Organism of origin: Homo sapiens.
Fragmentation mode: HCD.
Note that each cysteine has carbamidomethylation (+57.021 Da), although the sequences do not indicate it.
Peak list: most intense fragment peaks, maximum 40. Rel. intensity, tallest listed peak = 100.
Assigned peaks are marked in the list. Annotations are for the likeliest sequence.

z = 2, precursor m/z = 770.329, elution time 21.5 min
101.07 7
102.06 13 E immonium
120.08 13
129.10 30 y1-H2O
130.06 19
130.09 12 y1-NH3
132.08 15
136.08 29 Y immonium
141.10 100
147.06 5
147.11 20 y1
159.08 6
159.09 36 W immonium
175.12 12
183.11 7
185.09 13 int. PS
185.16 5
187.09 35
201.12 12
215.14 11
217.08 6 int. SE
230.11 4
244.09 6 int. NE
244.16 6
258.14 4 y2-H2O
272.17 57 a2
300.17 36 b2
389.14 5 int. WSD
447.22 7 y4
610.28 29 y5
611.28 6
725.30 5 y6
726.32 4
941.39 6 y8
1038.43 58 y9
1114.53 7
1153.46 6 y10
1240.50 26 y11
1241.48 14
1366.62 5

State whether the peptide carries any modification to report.
No, none to report.

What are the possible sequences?
* LWSDPSEDYGNEK (prob. 0.90)

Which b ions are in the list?
b2.